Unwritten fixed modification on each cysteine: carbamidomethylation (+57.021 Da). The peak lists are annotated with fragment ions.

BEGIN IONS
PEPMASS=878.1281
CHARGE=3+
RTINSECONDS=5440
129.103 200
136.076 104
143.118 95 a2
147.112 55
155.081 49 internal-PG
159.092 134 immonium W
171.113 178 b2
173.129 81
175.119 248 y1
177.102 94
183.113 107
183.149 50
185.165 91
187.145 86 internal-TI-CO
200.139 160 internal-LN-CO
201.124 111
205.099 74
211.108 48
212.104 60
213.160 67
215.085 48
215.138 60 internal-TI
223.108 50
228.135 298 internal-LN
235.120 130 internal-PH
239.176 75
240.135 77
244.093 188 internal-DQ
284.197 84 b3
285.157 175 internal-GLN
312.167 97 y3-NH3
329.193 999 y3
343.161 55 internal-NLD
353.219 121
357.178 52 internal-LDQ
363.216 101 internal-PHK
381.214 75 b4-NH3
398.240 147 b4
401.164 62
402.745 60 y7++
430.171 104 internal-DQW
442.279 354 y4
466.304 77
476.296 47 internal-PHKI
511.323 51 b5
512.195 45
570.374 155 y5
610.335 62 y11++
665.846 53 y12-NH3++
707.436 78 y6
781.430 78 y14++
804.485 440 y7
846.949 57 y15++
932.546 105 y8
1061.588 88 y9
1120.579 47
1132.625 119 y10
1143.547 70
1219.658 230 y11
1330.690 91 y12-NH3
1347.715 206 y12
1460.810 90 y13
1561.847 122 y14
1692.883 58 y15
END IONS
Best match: LGLNLDQWMTIQSAEQPHKIPGR (near certain)
Modified residues: none
Molecular formula: C116H186N34O34S
Monoisotopic mass: 2631.3591 Da
Mass error: +1.3 ppm
Bonds covered: 18 of 22
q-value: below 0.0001
Precursor neutral mass: 2631.362 Da
Order not fixed by the main ion series: L1-G2, D6-W8, P21-G22

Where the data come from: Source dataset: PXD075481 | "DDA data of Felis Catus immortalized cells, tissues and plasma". The sample comes from Felis catus. Conditions of this sample: material: brain tissue; health: healthy. Cleavage enzyme: trypsin. Acquired on Q Exactive HF with HCD.